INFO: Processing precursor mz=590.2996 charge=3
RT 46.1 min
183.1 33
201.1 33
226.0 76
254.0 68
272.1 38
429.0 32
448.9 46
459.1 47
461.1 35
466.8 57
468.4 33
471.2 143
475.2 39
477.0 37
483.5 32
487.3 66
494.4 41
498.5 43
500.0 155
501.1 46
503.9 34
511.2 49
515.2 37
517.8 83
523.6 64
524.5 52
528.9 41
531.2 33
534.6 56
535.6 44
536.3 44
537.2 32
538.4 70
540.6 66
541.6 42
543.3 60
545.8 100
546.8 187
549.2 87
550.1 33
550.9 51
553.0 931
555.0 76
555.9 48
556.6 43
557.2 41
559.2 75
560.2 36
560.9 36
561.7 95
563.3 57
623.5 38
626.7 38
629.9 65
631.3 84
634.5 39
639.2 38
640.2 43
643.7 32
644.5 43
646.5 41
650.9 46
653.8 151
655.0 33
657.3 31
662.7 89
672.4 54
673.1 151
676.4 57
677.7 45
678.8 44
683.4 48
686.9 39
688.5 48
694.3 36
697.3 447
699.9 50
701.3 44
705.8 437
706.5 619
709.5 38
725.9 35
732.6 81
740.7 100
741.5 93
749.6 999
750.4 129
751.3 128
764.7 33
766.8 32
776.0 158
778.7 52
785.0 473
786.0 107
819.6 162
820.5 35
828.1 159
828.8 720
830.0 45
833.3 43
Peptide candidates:
1) [Acetyl]-ASASPSSSRRLTKEYS (0.99)
Modifications: acetylation on the N-terminus
Molecular formula: C73H121N23O28
Calculated mass: 1767.8751 Da
Mass error: +1.0 ppm
Bonds covered: 5 of 15
Species: Schizosaccharomyces pombe
Precursor neutral mass: 1767.877 Da
Ions assigned: b2 (201.1); y12^3+ (471.2); y13^3+ (500.0); y8-18^2+ or y14-18^3+ (517.8); b6 (543.3); y15^3+ (553.0); y12^2+ (705.8); y13^2+ (749.6); y14-18^2+ (776.0); y14^2+ (785.0); y15-18^2+ (819.6); y15^2+ (828.8)

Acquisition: The sample under study is from Schizosaccharomyces pombe OY26. Conditions of this sample: strain: oy26; material: whole cell lysate; extract: in-gel digest with AspN. Peptides were generated by digestion with Asp-N. Acquisition details: instrument LTQ Orbitrap Elite, fragmentation CID. Fragment tolerance: 0.5 m/z.